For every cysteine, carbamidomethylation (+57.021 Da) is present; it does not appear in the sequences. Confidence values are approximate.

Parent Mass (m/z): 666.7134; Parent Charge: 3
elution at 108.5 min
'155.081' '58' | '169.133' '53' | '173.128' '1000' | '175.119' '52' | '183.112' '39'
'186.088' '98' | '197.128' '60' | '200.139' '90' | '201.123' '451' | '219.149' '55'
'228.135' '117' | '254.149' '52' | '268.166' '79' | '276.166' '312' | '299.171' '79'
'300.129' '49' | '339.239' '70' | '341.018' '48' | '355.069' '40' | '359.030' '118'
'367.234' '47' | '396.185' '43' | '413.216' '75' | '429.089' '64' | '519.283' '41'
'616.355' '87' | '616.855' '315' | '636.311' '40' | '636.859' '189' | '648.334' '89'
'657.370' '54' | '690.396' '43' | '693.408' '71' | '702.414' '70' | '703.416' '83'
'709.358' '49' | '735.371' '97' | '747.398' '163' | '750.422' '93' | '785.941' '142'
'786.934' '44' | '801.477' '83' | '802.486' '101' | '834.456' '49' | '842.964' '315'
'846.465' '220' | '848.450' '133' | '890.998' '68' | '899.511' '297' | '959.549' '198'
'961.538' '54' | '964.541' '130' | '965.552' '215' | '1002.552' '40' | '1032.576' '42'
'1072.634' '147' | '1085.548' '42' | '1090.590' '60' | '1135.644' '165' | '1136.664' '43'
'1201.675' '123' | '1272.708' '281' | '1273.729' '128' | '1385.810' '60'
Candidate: SILNANIAELLVVEKDTR [confident]
Mods: none; Formula: C87H152N24O29; Monoisotopic mass: 1997.1157 Da; Error: +1.3 ppm; Measured neutral mass: 1997.118 Da; Residues the ladder does not order: S1-I2, K15-D16
Fragment ions:
175.119  y1
276.166  y2
519.283  y4
648.334  y5
747.398  y6
846.465  y7
959.549  y8
1072.634  y9
1201.675  y10
1272.708  y11
636.859  y11++
693.408  y12++
750.422  y13++
785.941  y14++
842.964  y15++
899.511  y16++
201.123  b2
834.456  y15-NH3++
890.998  y16-NH3++
183.112  b2-H2O
173.128  a2
186.088  int. NA
200.139  int. LN-CO
228.135  int. LN
299.171  int. LNA
300.129  int. NAN
413.216  int. LNAN
Likely interfering peptide: VPGLYVIDSIVR (2+), giving b2 197.128, b3 254.149, b4 367.234, y6 702.414, y7 801.477, y8 964.541

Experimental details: The sample is from Cricetulus griseus. Peptides were produced with trypsin as the protease. Data were collected with HCD fragmentation on Orbitrap Eclipse.